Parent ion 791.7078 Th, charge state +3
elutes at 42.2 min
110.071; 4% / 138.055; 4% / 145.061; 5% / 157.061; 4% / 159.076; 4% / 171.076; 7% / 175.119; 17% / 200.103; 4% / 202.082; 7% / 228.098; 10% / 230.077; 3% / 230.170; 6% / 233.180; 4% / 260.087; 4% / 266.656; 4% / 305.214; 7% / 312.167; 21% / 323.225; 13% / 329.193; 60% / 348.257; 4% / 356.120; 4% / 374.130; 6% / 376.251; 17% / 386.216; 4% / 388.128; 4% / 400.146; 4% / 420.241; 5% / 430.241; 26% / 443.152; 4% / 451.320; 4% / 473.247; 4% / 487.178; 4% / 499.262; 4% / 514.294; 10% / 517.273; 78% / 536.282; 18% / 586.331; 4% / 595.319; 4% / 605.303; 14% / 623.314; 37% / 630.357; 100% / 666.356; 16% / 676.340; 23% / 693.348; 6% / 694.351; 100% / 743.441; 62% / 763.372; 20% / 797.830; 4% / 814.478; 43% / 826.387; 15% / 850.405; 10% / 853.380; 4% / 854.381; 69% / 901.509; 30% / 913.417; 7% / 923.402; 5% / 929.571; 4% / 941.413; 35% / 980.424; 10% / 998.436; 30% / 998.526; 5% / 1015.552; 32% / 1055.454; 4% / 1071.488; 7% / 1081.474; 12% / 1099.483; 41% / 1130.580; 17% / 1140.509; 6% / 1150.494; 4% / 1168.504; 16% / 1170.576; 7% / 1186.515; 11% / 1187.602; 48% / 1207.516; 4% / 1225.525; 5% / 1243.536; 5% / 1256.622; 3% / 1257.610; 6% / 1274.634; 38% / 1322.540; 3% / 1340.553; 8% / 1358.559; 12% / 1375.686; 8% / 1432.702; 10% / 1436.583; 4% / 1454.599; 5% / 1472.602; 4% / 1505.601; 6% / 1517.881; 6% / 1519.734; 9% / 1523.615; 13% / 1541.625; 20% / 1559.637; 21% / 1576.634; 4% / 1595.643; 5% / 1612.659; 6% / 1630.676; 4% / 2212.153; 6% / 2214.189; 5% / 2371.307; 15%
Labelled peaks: 175.119 y1; 329.193 y3; 430.241 y4; 517.273 y5; 630.357 y6; 743.441 y7; 814.478 y8; 901.509 y9; 1015.552 y10; 1130.580 y11; 1187.602 y12; 1274.634 y13; 1375.686 y14; 1432.702 y15; 1519.734 y16; 376.251 b1; 536.282 b2; 623.314 b3; 694.351 b4; 854.381 b5; 941.413 b6; 998.436 b7; 1099.483 b8; 1186.515 b9; 1243.536 b10; 1358.559 b11; 1472.602 b12; 1559.637 b13; 1630.676 b14; 312.167 y3-NH3; 499.262 y5-H2O; 998.526 y10-NH3; 1170.576 y12-NH3; 1256.622 y13-H2O; 1257.610 y13-NH3; 605.303 b3-H2O; 676.340 b4-H2O; 923.402 b6-H2O; 980.424 b7-H2O; 1081.474 b8-H2O; 1168.504 b9-H2O; 1225.525 b10-H2O; 1340.553 b11-H2O; 1454.599 b12-H2O; 1541.625 b13-H2O; 1612.659 b14-H2O; 348.257 a1; 595.319 a3; 666.356 a4; 826.387 a5; 913.417 a6; 1071.488 a8; 145.061 internal-SG; 159.076 internal-SA; 202.082 internal-NS; 230.077 internal-DN; 260.087 internal-SGD; 374.130 internal-SGDN; 305.214 tag ion
Potential peptides:
1. (tmtpro)-AC(cam)SAC(cam)SGTSGDNSAIISTPGR - 99%
PTMs: a TMTpro tag on the N-terminus, carbamidomethylation on C2 and carbamidomethylation on C5; Chemical formula: C87[13C]7H158N28[15N]2O37S2; Explained intensity: 84%; Cleavages seen: 19 of 20; Organism: Rattus norvegicus; Neutral mass: 2372.102 Da; Order not shown by the fragments: P19-G20

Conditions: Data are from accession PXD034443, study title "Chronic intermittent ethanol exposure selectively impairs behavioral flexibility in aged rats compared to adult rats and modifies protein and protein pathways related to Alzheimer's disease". The sample derives from Rattus norvegicus. Sample details: material: hippocampus; time: aged (70 weeks old at start); tmt mix: ethanol gavage and water gavage rats; fraction: 18. Proteins were cut into peptides with trypsin. Recorded on Q Exactive HF.